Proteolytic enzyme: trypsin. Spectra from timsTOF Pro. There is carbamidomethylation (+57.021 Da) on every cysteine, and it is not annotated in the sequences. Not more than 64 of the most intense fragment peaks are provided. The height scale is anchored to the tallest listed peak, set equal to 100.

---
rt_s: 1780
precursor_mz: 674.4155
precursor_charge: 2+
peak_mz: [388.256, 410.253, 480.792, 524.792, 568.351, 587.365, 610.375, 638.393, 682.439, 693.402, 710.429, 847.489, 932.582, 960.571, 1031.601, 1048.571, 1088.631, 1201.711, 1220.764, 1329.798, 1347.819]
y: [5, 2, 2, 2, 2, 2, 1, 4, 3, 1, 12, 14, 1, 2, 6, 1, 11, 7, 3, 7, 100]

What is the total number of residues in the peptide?
Residue count: 13.

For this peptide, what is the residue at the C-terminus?
K, lysine.

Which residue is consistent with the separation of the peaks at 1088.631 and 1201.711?
The interval measures 113.080 and matches leucine or isoleucine (L/I), residue mass 113.084.

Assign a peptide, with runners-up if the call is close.
RAVLQAAHIAGLK
How sure: near certain, 99%

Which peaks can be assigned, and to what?
388.256 y4 | 638.393 y6 | 568.351 b5 | 710.429 b7 | 847.489 b8 | 960.571 b9 | 480.792 b9 2+ | 1031.601 b10 | 1088.631 b11 | 1201.711 b12 | 693.402 b7-NH3 | 682.439 a7 | 932.582 a9 | 1347.819 precursor